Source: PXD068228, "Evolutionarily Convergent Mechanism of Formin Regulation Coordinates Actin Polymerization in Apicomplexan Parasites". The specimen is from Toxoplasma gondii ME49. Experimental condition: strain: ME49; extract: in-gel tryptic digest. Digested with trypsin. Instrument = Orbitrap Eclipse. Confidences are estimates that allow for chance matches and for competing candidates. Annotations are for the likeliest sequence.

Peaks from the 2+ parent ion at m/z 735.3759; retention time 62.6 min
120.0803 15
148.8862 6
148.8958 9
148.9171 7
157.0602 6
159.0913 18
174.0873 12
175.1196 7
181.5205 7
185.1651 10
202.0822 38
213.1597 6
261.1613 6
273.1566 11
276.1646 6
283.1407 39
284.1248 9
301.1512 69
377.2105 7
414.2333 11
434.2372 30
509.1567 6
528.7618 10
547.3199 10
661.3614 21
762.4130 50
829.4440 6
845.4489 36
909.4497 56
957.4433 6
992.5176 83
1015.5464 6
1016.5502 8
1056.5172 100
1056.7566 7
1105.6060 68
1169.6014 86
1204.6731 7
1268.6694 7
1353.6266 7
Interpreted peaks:
120.08  imm. F
174.09  a2
175.12  y1
185.17  VL-CO internal
202.08  b2
213.16  VL internal
261.16  LF internal
273.16  a3
276.16  y2
283.14  b3-H2O
284.12  b3-NH3
301.15  b3
377.21  y3
414.23  b4
434.24  y4
528.76  y9²⁺
547.32  y5
661.36  y6
762.41  y7
845.45  y8-CH4SO
909.45  y8
992.52  y9-CH4SO
1056.52  y9
1105.61  y10-CH4SO
1169.60  y10
1204.67  y11-CH4SO
1268.67  y11
Candidates, best first:
* NSVLFM[Oxidation]TNIGTTR (confidence 0.99)
Calculated monoisotopic mass: 1468.7344 Da; Mass error: +1.9 ppm; Share of listed intensity explained: 89%; Cleavages seen: 11 of 12; From protein: Arginine decarboxylase (TGME49_280700, A0A125YK43); Species: Toxoplasma gondii; Residues the ladder does not order: N1-S2